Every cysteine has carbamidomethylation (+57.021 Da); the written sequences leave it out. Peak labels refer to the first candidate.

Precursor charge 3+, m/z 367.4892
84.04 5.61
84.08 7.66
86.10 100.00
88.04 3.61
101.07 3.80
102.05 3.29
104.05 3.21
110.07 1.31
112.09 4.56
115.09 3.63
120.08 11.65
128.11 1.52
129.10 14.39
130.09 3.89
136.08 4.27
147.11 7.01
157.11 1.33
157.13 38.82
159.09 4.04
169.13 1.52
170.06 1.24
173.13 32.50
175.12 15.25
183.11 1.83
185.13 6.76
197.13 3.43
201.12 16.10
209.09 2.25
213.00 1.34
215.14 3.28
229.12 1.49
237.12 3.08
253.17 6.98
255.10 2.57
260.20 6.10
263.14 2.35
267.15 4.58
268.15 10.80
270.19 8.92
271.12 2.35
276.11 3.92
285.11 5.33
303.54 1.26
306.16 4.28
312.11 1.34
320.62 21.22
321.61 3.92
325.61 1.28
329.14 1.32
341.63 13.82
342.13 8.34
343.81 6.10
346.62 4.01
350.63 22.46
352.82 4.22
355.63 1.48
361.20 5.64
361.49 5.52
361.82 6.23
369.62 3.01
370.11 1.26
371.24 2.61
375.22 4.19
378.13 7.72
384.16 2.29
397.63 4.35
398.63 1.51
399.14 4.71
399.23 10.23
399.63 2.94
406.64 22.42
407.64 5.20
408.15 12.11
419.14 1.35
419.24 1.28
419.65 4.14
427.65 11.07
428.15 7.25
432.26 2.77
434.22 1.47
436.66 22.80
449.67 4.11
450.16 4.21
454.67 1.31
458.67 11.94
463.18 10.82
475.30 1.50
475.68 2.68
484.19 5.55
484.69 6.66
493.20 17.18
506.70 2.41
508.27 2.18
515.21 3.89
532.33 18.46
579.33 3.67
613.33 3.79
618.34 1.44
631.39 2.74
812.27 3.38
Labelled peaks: no assignments
Hits: not identified
Neutral mass: 1099.446 Da

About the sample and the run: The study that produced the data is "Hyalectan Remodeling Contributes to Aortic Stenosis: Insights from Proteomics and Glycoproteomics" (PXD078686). Species of origin: Homo sapiens. Sample details: material: aortic valve leaflet; extract: 4 M guanidine hydrochloride extract (core matrisome), deglycosylated. Digest: trypsin. Spectra were acquired by HCD fragmentation; the instrument was Q Exactive HF.